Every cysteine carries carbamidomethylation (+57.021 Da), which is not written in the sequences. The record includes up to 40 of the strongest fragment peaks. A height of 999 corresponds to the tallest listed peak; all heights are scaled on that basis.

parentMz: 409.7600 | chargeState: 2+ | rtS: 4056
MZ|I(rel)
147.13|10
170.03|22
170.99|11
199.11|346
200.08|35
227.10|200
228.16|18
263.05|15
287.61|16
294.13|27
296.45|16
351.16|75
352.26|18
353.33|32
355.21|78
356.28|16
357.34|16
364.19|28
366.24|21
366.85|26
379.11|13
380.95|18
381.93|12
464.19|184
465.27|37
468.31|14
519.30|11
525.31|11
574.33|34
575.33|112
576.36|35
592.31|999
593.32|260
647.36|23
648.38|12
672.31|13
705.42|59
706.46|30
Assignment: LIQIGFK
Confidence in the match: very high, 99%
Mods: none; Mass error: -0.9 ppm; Matched intensity: 88%; Cleavages seen: 5 of 6; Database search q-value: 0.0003; Taxon: Mesomycoplasma hyopneumoniae; Residues the ladder does not order: F6-K7
Matched peaks:
mz,ion
592.31,y5
199.11,a2
593.32,y5 iso1
227.10,b2
464.19,y4
575.33,y5-17
355.21,b3
351.16,y3
705.42,y6
465.27,y4 iso1
576.36,y5-17 iso1
574.33,y5-18
353.33,y6^2
706.46,y6 iso1
294.13,y2
352.26,y3 iso1
356.28,b3 iso1
468.31,b4
525.31,b5

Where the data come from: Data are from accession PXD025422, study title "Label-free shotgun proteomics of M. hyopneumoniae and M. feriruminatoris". The study covers Mesomycoplasma hyopneumoniae 232 and Mycoplasma feriruminatoris. Sample details: strain: 232; material: cells; medium: Hayflick medium without glucose with 0.5% sodium pyruvate; time: 48 h growth. The proteins had been digested by trypsin. Instrument = LTQ Orbitrap Velos; fragmentation = CID. Fragment masses are of low resolution, good to about 0.5 m/z.